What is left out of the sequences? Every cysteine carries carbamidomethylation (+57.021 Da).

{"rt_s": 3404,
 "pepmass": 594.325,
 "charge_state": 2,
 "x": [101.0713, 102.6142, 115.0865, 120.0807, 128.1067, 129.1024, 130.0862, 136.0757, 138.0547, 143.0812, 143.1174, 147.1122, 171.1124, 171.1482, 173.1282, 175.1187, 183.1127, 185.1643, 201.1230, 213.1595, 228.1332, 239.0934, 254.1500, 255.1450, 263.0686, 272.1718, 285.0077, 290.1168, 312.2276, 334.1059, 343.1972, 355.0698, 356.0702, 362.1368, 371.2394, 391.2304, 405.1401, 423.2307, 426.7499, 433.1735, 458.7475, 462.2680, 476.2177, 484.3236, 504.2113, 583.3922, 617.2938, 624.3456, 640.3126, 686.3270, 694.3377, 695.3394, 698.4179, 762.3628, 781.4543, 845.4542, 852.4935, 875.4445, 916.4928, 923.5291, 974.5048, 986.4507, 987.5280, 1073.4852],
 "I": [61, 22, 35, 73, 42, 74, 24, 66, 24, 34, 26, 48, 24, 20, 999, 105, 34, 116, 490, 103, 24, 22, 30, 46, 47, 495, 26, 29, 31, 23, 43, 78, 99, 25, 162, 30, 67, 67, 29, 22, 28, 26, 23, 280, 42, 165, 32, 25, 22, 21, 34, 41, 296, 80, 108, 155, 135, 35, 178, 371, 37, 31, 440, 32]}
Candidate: TVAAM[Oxidation]DVLVPR, 0.99
Modified residues: oxidation on M5; Calculated mass: 1186.6380 Da; Explained intensity: 79%; Bond coverage: 9 of 10; Observed mass: 1186.635 Da; Order taken from the database: T1-V2
Ions assigned: 115.0865 internal AA-CO | 143.0812 internal AA | 143.1174 internal VA-CO | 171.1124 internal VA | 173.1282 a2 | 175.1187 y1 | 183.1127 b2-H2O | 185.1643 internal VL-CO | 201.1230 b2 | 213.1595 internal VL | 254.1500 b3-H2O | 255.1450 y2-NH3 | 263.0686 internal M[Oxidation]D | 272.1718 y2 | 290.1168 internal AAM[Oxidation] | 312.2276 internal VLV | 334.1059 internal AM[Oxidation]D | 343.1972 b4 | 362.1368 internal M[Oxidation]DV | 371.2394 y3 | 391.2304 y7-CH4SO^2 | 405.1401 internal AAM[Oxidation]D | 423.2307 y7^2 | 426.7499 y8-CH4SO^2 | 433.1735 internal AM[Oxidation]DV | 458.7475 y8^2 | 484.3236 y4 | 583.3922 y5 | 698.4179 y6 | 781.4543 y7-CH4SO | 845.4542 y7 | 852.4935 y8-CH4SO | 923.5291 y9-CH4SO | 987.5280 y9

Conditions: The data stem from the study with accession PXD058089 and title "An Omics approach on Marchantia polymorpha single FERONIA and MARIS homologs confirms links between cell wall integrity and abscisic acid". Derived from Marchantia polymorpha. Experimental condition: run type: fraction series; material: thallus with rhizoids; pooled conditions: Tak-1, Tak-2, Mpfer-1, Mpmri-1; extract: strong cation exchange fractionation; fraction: SCX fraction 5. The proteins had been digested by trypsin. Peptides were fragmented with HCD and the spectra were recorded on Q Exactive Plus.